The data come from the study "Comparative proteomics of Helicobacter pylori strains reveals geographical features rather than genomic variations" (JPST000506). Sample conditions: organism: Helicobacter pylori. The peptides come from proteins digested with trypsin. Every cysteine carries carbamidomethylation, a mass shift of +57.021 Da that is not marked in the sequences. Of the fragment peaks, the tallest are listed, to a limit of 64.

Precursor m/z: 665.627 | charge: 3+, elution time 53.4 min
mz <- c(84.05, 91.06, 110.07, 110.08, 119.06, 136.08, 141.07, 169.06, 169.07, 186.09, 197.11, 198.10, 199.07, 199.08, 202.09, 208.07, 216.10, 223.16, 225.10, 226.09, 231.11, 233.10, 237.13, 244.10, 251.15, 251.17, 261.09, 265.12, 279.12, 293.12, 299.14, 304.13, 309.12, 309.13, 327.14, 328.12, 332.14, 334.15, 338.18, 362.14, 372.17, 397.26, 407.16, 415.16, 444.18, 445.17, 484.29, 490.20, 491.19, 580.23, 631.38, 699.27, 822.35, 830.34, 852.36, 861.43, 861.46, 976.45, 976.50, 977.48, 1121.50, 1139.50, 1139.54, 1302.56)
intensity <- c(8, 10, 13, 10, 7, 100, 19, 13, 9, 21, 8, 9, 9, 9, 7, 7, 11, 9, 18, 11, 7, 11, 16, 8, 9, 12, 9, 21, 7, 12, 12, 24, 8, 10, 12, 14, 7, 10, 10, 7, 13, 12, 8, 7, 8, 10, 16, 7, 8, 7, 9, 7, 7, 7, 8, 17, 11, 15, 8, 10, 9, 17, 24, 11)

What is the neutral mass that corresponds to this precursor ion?
1993.859 Da, i.e. (m/z − 1.00728) × 3.

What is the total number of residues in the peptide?
Length: 16 residues.

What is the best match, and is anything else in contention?
ANYENTYYDTEFSHLK - confident, 99%

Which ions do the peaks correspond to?
110.07 imm. H; 169.06 b2-NH3; 186.09 b2; 332.14 b3-NH3; 397.26 y3; 484.29 y4; 631.38 y5; 861.46 y7; 976.50 y8; 1121.50 y9-H2O; 1139.54 y9; 1302.56 y10

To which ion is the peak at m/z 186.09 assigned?
m/z 186.09 is b2: the first 2 residues (AN), charge 1+.

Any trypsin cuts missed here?
Missed sites: 0.

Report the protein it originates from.
Flagellar hook-associated protein 1 (BB406_07590, A0AAE5NZC0, Helicobacter pylori), residues 81 to 96 (not unique: other genes encoding it, 15).